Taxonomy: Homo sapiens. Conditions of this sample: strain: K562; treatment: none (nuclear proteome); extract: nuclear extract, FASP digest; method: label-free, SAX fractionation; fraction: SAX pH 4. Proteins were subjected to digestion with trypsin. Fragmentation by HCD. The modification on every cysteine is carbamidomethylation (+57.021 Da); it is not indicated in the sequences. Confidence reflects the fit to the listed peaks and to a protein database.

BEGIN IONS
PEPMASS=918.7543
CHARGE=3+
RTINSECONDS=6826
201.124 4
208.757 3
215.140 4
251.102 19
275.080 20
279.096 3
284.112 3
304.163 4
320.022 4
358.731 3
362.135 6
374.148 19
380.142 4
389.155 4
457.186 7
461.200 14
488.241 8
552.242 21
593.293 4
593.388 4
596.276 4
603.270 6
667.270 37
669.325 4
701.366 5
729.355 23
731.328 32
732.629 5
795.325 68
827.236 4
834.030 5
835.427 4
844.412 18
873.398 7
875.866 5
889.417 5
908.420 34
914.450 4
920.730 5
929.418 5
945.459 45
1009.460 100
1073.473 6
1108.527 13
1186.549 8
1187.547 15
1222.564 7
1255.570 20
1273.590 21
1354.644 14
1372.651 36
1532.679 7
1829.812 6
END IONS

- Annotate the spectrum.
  {"y2 +ER": 304.163, "y4 +TM[Oxidation]": 552.242, "y5 +D": 667.270, "y6 +Q": 795.325, "y7 +I": 908.420, "y8 +T": 1009.460, "y9 +V": 1108.527, "y10 +N": 1222.564, "b2 +DY": 279.096, "b3 +T": 380.142, "b6 +VLH": 729.355, "b9 +PSC": 1073.473, "b10 +L": 1186.549, "b11 +S": 1273.590, "b12 +V": 1372.651, "b13 +C": 1532.679, "b15++ +NV": 873.398, "y4-CH4SO": 488.241, "y6-CH4SO": 731.328, "y7-CH4SO": 844.412, "y8-CH4SO": 945.459, "y10-NH3++": 603.270, "b3-H2O": 362.135, "b4-H2O": 461.200, "b11-H2O": 1255.570, "b12-H2O": 1354.644, "b16-NH3": 1829.812, "a2": 251.102, "internal-TV": 201.124, "internal-TI": 215.140, "internal-CN": 275.080, "internal-VCN": 374.148}

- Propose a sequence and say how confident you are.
  DYTVLHPSCLSVCNVTIQDTM[Oxidation]ER
P(correct): 0.99

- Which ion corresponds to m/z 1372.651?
  m/z 1372.651, ion b12, the first 12 residues (DYTVLHPSCLSV), charge 1+.

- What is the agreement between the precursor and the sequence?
  The error is -1.7 ppm, given a calculated m/z of 918.7559.

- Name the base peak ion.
  Assignment for m/z 1009.460: y8, i.e. the last 8 residues (TIQDTMER), charge 1+.

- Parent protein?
  Wings apart-like protein homolog (WAPL, Q7Z5K2), residues 357 to 379.